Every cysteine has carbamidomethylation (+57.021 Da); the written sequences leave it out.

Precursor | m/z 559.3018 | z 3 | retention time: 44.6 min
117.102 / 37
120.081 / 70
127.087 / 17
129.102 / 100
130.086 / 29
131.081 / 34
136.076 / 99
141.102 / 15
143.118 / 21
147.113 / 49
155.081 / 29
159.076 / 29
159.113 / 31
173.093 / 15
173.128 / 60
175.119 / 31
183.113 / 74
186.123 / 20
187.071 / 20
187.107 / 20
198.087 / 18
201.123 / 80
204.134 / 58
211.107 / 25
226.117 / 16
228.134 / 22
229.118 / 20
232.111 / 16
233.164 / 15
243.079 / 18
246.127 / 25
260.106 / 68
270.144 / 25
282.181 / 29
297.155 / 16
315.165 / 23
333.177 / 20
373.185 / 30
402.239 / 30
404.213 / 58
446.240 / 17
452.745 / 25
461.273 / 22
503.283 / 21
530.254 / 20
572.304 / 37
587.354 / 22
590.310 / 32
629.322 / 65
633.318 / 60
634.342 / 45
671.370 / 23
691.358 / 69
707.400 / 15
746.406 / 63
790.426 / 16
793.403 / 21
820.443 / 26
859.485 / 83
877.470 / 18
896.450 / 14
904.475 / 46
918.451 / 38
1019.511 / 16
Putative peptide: unassigned
Measured neutral mass: 1674.884 Da

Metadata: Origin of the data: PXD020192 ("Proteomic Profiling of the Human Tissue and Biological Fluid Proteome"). Organism(s): Homo sapiens. Peptides were generated by digestion with trypsin. Acquisition details: instrument Q Exactive HF, fragmentation HCD.